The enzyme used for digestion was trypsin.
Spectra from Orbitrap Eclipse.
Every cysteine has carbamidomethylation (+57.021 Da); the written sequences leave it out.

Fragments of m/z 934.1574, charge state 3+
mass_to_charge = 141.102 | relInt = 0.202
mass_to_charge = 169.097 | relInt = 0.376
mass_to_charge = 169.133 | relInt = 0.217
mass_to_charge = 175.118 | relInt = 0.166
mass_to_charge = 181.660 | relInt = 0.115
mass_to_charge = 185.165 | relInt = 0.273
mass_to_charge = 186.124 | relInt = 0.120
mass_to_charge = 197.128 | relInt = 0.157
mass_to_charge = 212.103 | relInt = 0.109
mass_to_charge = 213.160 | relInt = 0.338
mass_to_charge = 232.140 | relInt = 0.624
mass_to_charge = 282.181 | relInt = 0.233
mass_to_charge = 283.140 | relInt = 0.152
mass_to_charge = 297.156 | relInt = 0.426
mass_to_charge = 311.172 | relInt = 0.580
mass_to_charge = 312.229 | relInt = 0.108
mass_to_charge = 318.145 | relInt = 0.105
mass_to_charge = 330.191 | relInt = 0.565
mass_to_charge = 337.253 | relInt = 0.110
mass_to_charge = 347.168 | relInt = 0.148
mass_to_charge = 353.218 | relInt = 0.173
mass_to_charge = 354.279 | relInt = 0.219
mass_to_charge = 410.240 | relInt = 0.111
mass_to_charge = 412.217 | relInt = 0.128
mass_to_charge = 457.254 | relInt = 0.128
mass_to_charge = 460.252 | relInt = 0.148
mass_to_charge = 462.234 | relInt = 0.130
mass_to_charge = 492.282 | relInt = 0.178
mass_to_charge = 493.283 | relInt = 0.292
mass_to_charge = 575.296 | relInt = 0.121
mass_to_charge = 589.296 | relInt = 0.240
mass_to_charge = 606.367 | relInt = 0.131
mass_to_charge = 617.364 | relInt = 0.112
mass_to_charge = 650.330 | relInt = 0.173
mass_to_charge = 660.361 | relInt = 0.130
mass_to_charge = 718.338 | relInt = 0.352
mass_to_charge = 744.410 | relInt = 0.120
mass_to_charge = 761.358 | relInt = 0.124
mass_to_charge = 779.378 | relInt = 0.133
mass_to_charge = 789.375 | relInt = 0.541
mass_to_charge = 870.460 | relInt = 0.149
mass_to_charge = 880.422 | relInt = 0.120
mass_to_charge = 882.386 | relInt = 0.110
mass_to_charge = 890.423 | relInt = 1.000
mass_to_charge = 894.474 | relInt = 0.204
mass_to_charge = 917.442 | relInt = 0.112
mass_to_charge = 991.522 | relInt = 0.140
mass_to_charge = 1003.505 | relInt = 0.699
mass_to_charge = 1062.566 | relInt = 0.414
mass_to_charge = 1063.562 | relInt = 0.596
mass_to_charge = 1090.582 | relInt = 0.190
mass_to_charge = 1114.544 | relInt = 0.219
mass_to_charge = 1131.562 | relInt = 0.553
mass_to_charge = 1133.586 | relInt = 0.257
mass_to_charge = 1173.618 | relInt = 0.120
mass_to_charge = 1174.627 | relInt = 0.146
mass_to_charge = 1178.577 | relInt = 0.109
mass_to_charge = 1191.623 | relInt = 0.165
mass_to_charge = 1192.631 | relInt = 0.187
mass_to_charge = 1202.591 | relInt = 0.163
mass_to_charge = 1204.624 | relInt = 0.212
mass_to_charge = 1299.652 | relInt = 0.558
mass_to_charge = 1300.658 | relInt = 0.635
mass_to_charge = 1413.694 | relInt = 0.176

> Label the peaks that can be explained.
int PA-CO: 141.102
int PA: 169.097
int PV-CO: 169.133
y(1): 175.118
a(2): 185.165
int PV: 197.128
int NP: 212.103
b(2): 213.160
y(2): 232.140
int NPA: 283.140
int PAQ: 297.156
int PVN: 311.172
b(3): 312.229
int GPY: 318.145
y(3): 347.168
int PAQL: 410.240
int TPVN: 412.217
y(4): 460.252
y(5): 589.296
b(6): 617.364
y(12)++: 650.330
y(6): 718.338
y(7): 789.375
y(8): 890.423
b(10): 991.522
y(9): 1003.505
b(11): 1090.582
y(10)-NH3: 1114.544
y(10): 1131.562
b(12)-H2O: 1173.618
b(12)-H2O M+1: 1174.627
y(11): 1202.591
y(12): 1299.652
y(12) M+1: 1300.658
y(13): 1413.694

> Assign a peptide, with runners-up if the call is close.
VLVTGFGPYGVTPVNPAQLTAEELDGR
P(correct): 99%
Alternative assignments: nothing close